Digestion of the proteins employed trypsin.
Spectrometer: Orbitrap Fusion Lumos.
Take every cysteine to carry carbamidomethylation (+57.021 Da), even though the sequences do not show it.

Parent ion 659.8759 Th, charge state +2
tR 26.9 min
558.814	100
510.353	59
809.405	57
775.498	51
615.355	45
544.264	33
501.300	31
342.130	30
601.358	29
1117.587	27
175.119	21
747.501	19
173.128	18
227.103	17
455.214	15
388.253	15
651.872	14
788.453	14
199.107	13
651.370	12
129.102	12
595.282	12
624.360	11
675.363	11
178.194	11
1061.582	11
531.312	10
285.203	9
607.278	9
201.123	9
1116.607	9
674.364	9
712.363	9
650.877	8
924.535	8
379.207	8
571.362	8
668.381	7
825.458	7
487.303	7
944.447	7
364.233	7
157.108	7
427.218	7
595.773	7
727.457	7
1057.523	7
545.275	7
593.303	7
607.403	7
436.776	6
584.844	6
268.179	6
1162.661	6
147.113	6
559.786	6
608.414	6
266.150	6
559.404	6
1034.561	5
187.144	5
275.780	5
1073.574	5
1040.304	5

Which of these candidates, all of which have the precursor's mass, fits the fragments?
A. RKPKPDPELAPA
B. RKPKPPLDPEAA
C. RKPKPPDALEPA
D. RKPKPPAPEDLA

Answer: D

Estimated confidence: very strong
Annotation:
| m/z | ion |
|---|---|
| 544.264 | y5 |
| 712.363 | y7 |
| 809.405 | y8 |
| 1034.561 | y10 |
| 1162.661 | y11 |
| 285.203 | b2 |
| 510.353 | b4 |
| 607.403 | b5 |
| 775.498 | b7 |
| 388.253 | b7++ |
| 436.776 | b8++ |
| 501.300 | b9++ |
| 1116.607 | b10 |
| 558.814 | b10++ |
| 615.355 | b11++ |
| 268.179 | b2-NH3 |
| 747.501 | a7 |
| 650.877 | precursor-H2O++ |
| 651.370 | precursor-NH3++ |
| 199.107 | int. PE-CO |
| 227.103 | int. PE |
| 266.150 | int. PPA |
| 342.130 | int. PED |
| 455.214 | int. PEDL |
| 607.278 | int. PPAPED |
| 651.872 | precursor-NH3++ isotope |